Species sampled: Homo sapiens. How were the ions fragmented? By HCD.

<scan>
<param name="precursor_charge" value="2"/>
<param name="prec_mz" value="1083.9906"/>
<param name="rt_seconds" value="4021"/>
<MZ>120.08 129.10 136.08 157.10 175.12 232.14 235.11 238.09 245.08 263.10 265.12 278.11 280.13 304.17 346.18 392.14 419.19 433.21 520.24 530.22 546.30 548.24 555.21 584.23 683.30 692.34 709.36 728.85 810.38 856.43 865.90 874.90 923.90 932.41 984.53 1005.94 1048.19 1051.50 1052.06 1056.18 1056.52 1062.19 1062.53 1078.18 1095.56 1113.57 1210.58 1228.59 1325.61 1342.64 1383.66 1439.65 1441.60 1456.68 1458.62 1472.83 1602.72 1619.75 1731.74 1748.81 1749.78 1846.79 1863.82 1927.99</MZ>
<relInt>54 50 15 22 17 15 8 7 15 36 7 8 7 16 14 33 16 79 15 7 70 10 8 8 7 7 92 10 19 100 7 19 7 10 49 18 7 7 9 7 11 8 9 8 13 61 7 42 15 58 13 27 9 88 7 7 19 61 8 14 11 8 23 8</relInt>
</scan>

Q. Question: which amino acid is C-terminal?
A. Arginine (R)

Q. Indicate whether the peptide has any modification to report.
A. No, there is none to report.

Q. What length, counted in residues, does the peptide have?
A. Residue count: 18.

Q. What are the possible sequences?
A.
#1 GVFDEYNNDEKFYLSNGR, very strong

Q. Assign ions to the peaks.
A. 856.43 y(7)+, 709.36 y(6)+, 1456.68 y(12)+, 433.21 y(4)+, 546.30 y(5)+, 1113.57 y(9)+, 1619.75 y(13)+, 1342.64 y(11)+, 120.08 Imm-F, 129.10 a(2)+, 984.53 y(8)+, 1228.59 y(10)+, 263.10 int(FD), 392.14 int(FDE), 1439.65 y(12)-NH3+, 1863.82 y(15)+, 157.10 b(2)+, 874.90 y(14)++, 810.38 y(13)++, 1602.72 y(13)-NH3+, 1005.94 y(16)++, 175.12 y(1)+, 419.19 b(4)+, 304.17 b(3)+, 136.08 Imm-Y, 1325.61 y(11)-NH3+, 520.24 a(5)+, 232.14 y(2)+, 245.08 int(DE), 346.18 y(3)+, 1095.56 y(9)-H2O+, 548.24 b(5)+, 728.85 y(12)++, 932.41 y(15)++, 1441.60 b(12)-NH3+, 235.11 int(FD-CO), 278.11 int(YN), 555.21 int(FDEY), 1846.79 y(15)-NH3+, 865.90 y(14)-H2O++, 1210.58 y(10)-H2O+, 530.22 b(5)-H2O+, 692.34 y(6)-NH3+, 1458.62 b(12)+, 923.90 y(15)-NH3++

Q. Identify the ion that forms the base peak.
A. The ion observed at m/z 856.43 is y(7)+. It represents the last 7 residues (FYLSNGR), charge 1+.

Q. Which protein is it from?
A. Calcium-activated chloride channel regulator 1 (CLCA1, A8K7I4), residues 164 to 181.

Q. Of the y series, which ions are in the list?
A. y1, y2, y3, y4, y5, y6, y7, y8, y9, y10, y11, y12, y13, y14, y15 and y16.